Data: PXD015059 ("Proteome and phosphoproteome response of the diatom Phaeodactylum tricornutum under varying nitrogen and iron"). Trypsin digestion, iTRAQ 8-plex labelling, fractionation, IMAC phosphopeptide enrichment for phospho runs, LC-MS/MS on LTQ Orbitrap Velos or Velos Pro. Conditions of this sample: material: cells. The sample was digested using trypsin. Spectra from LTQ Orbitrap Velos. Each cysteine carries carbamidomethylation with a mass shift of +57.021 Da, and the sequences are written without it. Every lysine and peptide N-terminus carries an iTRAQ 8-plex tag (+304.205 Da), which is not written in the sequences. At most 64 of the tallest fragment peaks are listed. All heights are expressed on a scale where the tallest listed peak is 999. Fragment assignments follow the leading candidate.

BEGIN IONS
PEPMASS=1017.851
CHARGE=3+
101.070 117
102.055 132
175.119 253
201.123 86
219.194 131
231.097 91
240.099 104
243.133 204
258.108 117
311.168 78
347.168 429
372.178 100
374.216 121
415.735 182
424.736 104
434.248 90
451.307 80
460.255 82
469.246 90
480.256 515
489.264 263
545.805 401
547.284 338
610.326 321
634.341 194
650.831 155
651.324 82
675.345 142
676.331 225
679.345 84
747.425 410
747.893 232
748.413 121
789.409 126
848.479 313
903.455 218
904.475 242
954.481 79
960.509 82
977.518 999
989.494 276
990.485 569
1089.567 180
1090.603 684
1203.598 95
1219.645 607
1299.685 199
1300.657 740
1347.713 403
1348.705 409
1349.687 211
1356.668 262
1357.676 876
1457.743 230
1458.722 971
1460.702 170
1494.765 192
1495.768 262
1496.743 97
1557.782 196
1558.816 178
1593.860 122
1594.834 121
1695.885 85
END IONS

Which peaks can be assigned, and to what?
101.070,imm(Q)
102.055,imm(E)
175.119,y1
201.123,internal VT
231.097,internal TE
240.099,internal EQ-H2O
243.133,internal EL
258.108,internal EQ
347.168,y3
372.178,internal ELE
460.255,y4
547.284,y5
634.341,b3
650.831,y12++
676.331,y6
679.345,y13++
747.425,b4
789.409,y7
848.479,b5
903.455,y8
960.509,b6-NH3
977.518,b6
990.485,y9
1089.567,y10
1090.603,b7
1203.598,y11
1219.645,b8
1300.657,y12
1347.713,b9
1348.705,b9 iso1
1357.676,y13
1458.722,y14
1494.765,b10
1495.768,b10 iso1
1557.782,y15
1593.860,b11

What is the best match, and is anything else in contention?
TNNLTELEQFVTGPNVSNIQ(deam)SIGDR, probability 0.95

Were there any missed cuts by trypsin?
The peptide contains none.

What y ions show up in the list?
y1, y3, y4, y5, y6, y7, y8, y9, y10, y11, y12, y13, y14 and y15.

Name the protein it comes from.
Clathrin heavy chain (CHC, B7G4Y3), residues 1191 to 1215.